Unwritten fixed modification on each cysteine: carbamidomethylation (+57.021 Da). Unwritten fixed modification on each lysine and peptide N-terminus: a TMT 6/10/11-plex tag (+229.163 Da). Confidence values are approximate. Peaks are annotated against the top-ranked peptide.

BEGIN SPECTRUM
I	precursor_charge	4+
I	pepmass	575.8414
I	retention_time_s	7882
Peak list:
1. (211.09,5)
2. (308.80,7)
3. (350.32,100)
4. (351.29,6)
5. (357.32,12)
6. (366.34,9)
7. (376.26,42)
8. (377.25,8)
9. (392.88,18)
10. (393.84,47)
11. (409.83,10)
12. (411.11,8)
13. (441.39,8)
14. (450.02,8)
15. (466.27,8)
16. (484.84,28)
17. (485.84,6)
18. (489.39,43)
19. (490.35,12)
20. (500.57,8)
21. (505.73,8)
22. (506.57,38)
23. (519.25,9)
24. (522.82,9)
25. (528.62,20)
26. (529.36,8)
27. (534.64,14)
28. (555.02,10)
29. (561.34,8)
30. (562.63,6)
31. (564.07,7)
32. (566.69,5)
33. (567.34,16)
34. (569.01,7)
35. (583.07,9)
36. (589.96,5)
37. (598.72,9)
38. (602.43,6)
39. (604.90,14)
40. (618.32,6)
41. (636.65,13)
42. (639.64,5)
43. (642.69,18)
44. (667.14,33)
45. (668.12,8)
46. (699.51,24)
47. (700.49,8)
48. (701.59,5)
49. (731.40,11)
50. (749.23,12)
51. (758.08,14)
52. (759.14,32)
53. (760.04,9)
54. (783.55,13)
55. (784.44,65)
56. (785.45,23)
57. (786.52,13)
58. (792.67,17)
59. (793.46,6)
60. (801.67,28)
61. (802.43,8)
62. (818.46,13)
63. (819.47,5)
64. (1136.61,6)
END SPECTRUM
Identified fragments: 376.26 y1 +K; 489.39 y2 +I; 602.43 y3 +I; 699.51 y4 +P; 350.32 y4++; 786.52 y5 +S; 393.84 y5++; 583.07 y9++; 618.32 y10++ +A; 667.14 y11++ +P; 759.14 y13++ +PS; 519.25 b3 +MAS; 357.32 b5++ +PP; 784.44 b6 +A; 392.88 b6++; 484.84 b8++ +PS; 1136.61 b10 +PA; 569.01 b10++; 758.08 b14++; 801.67 b15++ +S; 792.67 b15-H2O++; 441.39 b7++ or y6-H2O++; 377.25 y1 M+1; 490.35 y2 M+1; 700.49 y4 M+1; 785.45 b6 M+1
Best match: MASPPAPSPAPPAISPIIK
Match confidence: 99%
Could also be: nothing close
Molecular formula: C101[13C]8H180N22[15N]2O27S | Precursor error: -0.6 ppm | Matched intensity: 62% | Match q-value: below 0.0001 | Source protein: Cdc42 effector protein 1 (CDC42EP1, Q00587) | Protein positions: 99-117 | Organism: Homo sapiens | Observed mass: 2299.336 Da | Stretches of unproven order: M1-S3, P7-S8, P11-I14

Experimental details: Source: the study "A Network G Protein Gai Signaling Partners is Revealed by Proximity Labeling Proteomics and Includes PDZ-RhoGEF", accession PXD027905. Source species: Homo sapiens. Proteins were subjected to digestion with trypsin. Instrument: Orbitrap Fusion, CID. Fragment masses are of low resolution, good to about 0.5 m/z.